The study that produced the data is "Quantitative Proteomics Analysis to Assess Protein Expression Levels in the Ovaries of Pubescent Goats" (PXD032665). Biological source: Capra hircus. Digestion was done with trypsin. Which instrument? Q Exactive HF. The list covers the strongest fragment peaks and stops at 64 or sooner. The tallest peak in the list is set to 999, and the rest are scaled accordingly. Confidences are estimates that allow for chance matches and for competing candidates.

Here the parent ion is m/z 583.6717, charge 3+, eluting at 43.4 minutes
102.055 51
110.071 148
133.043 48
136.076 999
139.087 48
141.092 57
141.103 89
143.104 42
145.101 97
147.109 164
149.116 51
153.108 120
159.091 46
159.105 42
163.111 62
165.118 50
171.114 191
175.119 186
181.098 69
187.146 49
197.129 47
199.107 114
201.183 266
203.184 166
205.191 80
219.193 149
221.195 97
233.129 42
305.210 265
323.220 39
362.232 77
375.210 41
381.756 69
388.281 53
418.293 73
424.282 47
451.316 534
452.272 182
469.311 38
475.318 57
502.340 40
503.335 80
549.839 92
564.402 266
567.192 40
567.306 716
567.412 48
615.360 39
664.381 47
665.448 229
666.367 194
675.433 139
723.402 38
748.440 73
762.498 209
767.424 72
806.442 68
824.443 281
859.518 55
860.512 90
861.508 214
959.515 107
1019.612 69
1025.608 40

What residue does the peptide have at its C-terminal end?
Residue: lysine (K).

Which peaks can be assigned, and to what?
y1 = 451.316, y2 = 564.402, y3 = 665.448, y4 = 762.498, y4 2+ = 381.756, b1 = 452.272, b2 = 567.306, b3 = 666.367, b4 = 767.424, b5 = 824.443, b5-H2O = 806.442, a1 = 424.282, internal PT-CO = 171.114, internal PT-H2O = 181.098, internal PT = 199.107, Y immonium = 136.076, whole tag = 305.210

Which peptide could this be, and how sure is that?
[iTRAQ8plex]-FDVTGYPTIK[iTRAQ8plex]
Confidence in the match: near certain, 99%

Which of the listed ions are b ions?
b1, b2, b3, b4 and b5.

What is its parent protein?
Protein disulfide-isomerase (A0A8C2N8U2), residues 252 to 261; it is shared, with other genes numbering 1.

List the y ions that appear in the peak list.
y1, y2, y3 and y4.